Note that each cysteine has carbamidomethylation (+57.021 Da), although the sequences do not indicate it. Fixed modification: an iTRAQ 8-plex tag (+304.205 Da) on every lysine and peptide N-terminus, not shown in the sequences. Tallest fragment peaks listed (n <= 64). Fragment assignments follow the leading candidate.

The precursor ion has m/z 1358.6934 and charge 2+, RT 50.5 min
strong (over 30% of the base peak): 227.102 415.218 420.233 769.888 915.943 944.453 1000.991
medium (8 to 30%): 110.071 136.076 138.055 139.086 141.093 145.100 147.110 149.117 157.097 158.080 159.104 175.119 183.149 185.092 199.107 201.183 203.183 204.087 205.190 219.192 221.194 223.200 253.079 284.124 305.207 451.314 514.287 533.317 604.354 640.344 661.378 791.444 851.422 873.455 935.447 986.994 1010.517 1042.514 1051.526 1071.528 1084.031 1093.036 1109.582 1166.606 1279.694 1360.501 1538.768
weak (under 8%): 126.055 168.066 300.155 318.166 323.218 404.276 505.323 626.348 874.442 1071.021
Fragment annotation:
- H immonium, 110.07
- Y immonium, 136.08
- internal-VG, 157.10
- internal-PE-CO, 199.11
- internal-PE, 227.10
- internal-PEG, 284.12
- y3-H2O, 300.16
- y3, 318.17
- y4, 415.22
- b1, 420.23
- a2, 505.32
- y5, 514.29
- b2, 533.32
- b3, 604.35
- b4, 661.38
- b13^2+, 769.89
- b14^2+, 851.42
- b6, 873.46
- b15^2+, 915.94
- b16-H2O^2+, 935.45
- b16^2+, 944.45
- b17^2+, 1000.99
- b7, 1010.52
- b18-H2O^2+, 1042.51
- b18^2+, 1051.53
- b19-H2O^2+, 1093.04
- b8, 1109.58
- b9, 1166.61
- b10, 1279.69
- b13, 1538.77
Candidate: DIAGPDHVGLGSDYEGITTVPEGL
Confidence: firm, 99%
Could also be: none close
Formula: C112[13C]7H186N29[15N]O42
Theoretical neutral mass: 2715.3546 Da
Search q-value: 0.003
Source protein: Dipeptidase (C7M84_020850, A0A3R7P503)
Protein positions: 368-391
Organism: Penaeus vannamei
Neutral mass: 2715.372 Da
Termini: one end was not made by the enzyme
Order not fixed by the main ion series: P5-D6, G11-D13, E22-L24

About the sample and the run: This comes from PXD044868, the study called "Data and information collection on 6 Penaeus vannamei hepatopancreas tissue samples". organism=Penaeus vannamei. Proteins were cut into peptides with trypsin. The instrument was Q Exactive HF.